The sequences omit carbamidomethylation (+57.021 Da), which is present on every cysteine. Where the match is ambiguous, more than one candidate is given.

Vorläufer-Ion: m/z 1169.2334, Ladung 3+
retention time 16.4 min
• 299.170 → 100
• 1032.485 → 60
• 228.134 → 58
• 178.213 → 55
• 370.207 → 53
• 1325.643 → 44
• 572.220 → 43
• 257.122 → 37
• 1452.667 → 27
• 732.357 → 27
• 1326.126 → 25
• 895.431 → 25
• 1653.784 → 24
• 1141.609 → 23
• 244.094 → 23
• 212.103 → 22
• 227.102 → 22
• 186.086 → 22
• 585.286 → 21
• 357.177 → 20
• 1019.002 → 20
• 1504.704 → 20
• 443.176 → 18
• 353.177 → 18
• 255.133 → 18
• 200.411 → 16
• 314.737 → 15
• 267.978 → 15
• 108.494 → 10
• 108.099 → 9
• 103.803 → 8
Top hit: INAAIQDMPESEEIAQLLSGSYIHYFHCLR
Match confidence: 90%
Modifications: only the fixed ones; Bond coverage: 8 of 29; Neutral mass: 3504.678 Da
Annotation: 186.09 = internal NA, 227.10 = internal PE, 228.13 = b2, 244.09 = internal QD, 257.12 = internal NAA, 299.17 = b3, 353.18 = b4-NH3, 357.18 = internal IQD, 370.21 = b4, 443.18 = internal PESE, 572.22 = internal PESEE, 585.29 = y4, 732.36 = y5, 895.43 = y6, 1032.49 = y7, 1452.67 = y11

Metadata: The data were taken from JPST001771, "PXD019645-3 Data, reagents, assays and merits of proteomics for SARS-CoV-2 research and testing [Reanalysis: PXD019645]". Recorded for this sample: material: cells. Digestion enzyme: trypsin. The experiment used Orbitrap Fusion Lumos as its mass spectrometer.